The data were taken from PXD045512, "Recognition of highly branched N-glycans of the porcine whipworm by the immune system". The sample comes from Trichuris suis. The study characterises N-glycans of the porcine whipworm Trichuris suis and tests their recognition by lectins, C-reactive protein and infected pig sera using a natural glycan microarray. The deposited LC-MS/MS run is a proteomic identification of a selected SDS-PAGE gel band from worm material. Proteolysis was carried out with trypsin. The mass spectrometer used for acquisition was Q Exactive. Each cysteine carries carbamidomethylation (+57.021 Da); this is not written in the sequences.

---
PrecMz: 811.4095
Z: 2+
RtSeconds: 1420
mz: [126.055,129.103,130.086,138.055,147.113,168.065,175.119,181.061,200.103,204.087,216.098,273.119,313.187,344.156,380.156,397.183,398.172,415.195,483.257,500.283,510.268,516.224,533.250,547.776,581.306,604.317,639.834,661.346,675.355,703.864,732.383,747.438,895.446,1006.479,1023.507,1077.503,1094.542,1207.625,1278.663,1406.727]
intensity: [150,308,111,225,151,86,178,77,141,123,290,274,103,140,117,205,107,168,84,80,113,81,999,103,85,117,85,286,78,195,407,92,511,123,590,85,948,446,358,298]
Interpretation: SQGAALAQYAKPTCR
Assignment confidence: firm
Modifications: only the fixed ones | Elemental formula: C68H112N22O22S | Theoretical neutral mass: 1620.8042 Da | Error: +0.1 ppm | Share of listed intensity explained: 81% | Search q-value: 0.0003 | Source protein: Malate dehydrogenase (M513_08209, A0A085N797) | Residues the ladder does not order: S1-Q2, P12-C14
Peaks accounted for: 175.119 is y1+ | 533.250 is y4+ | 661.346 is y5+ | 732.383 is y6+ | 895.446 is y7+ | 1023.507 is y8+ | 1094.542 is y9+ | 547.776 is y9++ | 1207.625 is y10+ | 604.317 is y10++ | 1278.663 is y11+ | 639.834 is y11++ | 675.355 is y12++ | 1406.727 is y13+ | 703.864 is y13++ | 216.098 is b2+ | 273.119 is b3+ | 344.156 is b4+ | 415.195 is b5+ | 516.224 is y4-NH3+ | 1006.479 is y8-NH3+ | 397.183 is b5-H2O+ | 398.172 is b5-NH3+ | 510.268 is b6-H2O+ | 581.306 is b7-H2O+ | 200.103 is int. AQ | 313.187 is int. LAQ